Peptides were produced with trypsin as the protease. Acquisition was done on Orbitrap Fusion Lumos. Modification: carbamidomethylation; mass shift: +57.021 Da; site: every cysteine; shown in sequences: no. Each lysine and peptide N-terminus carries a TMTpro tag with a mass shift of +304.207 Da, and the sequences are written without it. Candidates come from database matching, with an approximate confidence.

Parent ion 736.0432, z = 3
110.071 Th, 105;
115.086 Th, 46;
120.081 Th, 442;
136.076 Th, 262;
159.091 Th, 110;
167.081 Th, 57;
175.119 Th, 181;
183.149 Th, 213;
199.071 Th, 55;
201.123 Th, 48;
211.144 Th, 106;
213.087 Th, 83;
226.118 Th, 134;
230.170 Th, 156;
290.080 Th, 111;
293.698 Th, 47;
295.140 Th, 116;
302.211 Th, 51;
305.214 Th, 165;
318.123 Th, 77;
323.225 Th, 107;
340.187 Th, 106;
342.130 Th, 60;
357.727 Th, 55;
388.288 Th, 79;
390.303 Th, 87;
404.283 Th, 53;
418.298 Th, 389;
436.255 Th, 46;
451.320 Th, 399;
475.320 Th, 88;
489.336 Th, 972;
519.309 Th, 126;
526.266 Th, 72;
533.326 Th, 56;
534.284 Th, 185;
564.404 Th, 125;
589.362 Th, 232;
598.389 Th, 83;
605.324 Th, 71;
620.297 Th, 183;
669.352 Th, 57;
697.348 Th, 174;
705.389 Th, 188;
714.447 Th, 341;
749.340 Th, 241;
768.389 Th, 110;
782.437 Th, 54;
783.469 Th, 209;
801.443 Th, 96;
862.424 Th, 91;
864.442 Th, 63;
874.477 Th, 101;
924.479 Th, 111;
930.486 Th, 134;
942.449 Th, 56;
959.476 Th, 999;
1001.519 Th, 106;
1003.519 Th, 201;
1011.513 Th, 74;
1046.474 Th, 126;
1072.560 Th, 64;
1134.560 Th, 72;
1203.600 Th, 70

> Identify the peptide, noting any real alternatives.
IAPQCEMIPIEWVCR
Estimated confidence: very high, 99%
Alternative assignments: none

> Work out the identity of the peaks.
159.091: Imm-W | 175.119: y_1 | 183.149: int. IP-CO | 211.144: int. IP | 226.118: int. PQ | 290.080: int. CE | 305.214: whole tag | 318.123: y_2-NH3 | 340.187: int. PIE | 390.303: a_1 | 418.298: b_1 | 489.336: b_2 | 526.266: int. PIEW | 620.297: y_4 | 714.447: b_4 | 749.340: y_5 | 862.424: y_6 | 874.477: b_5 | 942.449: y_7-NH3 | 959.476: y_7 | 1003.519: b_6 | 1072.560: y_8 | 1134.560: b_7 | 1203.600: y_9

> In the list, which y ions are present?
y1, y4, y5, y6, y7, y8 and y9.

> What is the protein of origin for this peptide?
Bifunctional phosphoribosylaminoimidazole carboxylase/phosphoribosylaminoimidazole succinocarboxamide synthetase (Paics, Q9DCL9), residues 87 to 101.

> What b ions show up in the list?
b1, b2, b4, b5, b6 and b7.

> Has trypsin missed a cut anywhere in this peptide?
Missed sites: 0.